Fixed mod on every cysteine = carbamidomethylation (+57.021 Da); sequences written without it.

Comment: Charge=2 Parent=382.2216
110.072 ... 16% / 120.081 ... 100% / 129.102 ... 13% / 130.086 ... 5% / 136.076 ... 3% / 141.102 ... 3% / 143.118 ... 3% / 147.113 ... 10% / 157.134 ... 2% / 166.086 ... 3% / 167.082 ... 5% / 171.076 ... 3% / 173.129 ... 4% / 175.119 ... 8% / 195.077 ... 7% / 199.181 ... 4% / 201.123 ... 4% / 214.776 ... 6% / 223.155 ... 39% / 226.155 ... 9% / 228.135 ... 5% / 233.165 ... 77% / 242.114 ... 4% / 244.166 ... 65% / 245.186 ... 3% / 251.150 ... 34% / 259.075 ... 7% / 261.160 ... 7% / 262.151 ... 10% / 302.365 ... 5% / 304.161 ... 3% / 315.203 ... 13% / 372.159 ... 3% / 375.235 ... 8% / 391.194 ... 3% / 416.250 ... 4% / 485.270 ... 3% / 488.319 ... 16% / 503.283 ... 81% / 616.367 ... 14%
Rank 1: FISTAPK
Confidence in the match: 0.99
Monoisotopic mass: 762.4276 Da
Cleavages seen: 6 of 6
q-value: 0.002
Protein match: NADH-quinone oxidoreductase subunit N (nuoN, A0AAN5T016)
Location: 255-261
Measured neutral mass: 762.429 Da
Fragment matches: 120.081 (imm(F)), 503.283 (y5), 233.165 (a2), 244.166 (y2), 616.367 (y6), 315.203 (y3), 129.102 (y1-H2O), 147.113 (y1), 226.155 (y2-H2O), 261.160 (b2), 130.086 (y1-NH3), 416.250 (y4), 201.123 (internal IS), 173.129 (internal IS-CO), 485.270 (y5-H2O)

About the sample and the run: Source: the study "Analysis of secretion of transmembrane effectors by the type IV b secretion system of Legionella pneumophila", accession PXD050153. Organism of origin: Legionella pneumophila. Enzymatic digestion was performed using trypsin. The instrument was Q Exactive, and the fragmentation method was HCD.